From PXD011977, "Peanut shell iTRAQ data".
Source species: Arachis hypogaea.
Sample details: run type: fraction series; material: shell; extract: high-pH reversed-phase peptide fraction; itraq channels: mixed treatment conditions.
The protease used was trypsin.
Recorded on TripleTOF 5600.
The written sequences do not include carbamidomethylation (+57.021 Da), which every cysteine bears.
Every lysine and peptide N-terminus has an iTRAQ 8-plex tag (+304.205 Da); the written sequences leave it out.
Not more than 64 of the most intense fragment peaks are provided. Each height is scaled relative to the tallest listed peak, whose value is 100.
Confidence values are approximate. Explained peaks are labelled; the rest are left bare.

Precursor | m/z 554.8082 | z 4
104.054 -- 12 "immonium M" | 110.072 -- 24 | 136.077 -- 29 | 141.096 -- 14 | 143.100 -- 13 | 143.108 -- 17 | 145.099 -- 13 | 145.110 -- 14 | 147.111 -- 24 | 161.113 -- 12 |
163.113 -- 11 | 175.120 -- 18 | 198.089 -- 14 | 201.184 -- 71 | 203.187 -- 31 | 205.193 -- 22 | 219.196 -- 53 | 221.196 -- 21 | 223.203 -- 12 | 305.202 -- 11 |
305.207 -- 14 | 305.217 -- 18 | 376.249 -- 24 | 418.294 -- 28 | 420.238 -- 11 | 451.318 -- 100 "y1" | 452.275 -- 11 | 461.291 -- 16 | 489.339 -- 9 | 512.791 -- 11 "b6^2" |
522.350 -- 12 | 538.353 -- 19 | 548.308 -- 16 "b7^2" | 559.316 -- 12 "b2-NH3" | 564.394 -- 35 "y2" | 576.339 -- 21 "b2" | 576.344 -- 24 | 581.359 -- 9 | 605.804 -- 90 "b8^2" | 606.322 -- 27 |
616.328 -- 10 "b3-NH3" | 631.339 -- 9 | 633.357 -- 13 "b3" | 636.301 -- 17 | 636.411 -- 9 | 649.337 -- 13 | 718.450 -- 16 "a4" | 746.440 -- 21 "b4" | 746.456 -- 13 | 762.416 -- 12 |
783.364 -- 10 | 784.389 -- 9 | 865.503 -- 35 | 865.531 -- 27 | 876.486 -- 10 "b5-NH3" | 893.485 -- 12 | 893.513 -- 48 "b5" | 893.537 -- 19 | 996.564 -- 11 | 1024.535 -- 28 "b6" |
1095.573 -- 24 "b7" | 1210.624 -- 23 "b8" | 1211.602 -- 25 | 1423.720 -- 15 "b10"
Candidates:
* RDGLFMADVNTQLK (very high)
Modifications: only the fixed ones; Chemical formula: C83[13C]14H162N26[15N]2O28S; Monoisotopic mass: 2215.2244 Da; Precursor error: -9.4 ppm; Intensity explained: 37%; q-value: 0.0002; Measured neutral mass: 2215.204 Da; Stretches of unproven order: R1-D2, V9-N10, T11-Q12